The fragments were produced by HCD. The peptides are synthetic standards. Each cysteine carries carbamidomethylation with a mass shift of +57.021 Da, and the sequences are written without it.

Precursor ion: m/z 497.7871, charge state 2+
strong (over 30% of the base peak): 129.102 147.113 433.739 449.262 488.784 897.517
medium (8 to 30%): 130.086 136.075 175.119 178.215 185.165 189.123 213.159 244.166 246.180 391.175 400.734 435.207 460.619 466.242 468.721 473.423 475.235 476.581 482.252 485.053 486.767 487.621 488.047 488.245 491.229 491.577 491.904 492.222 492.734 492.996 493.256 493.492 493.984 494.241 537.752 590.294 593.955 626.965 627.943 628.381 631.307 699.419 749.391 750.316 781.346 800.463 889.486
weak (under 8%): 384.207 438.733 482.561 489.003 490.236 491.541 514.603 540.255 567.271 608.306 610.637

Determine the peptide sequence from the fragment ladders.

The precursor ion (m/z 497.7871, charge 2+) has a neutral mass of 993.560 Da.

With water plus a proton (19.018) as the starting point, the y ladder from the C-terminus reads:
y1 147.113: +128.095 = K
y2 246.180: +99.067 = V
y? 628.381: +382.201 = an unassigned stretch
y? 699.419: +71.038 = A
y? 800.463: +101.044 = T
y? 897.517: +97.054 = P
MH+ - last y ion: 97.05 = P

That gives PPTA(382.201 Da)VK; these steps do not settle the rest.

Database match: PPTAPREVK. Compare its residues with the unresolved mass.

Gap 382.201 -> PRE (382.196)
Its calculated mass is 993.561 Da, and the precursor gives 993.560.

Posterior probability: 0.99
Marked peaks:
- y1-H2O, 129.102
- y1-NH3, 130.086
- y1, 147.113
- y2, 246.180
- y7^2, 400.734
- y8^2, 449.262
- precursor-H2O^2, 488.784
- y5, 628.381
- y6, 699.419
- b7, 749.391
- y7, 800.463
- y8, 897.517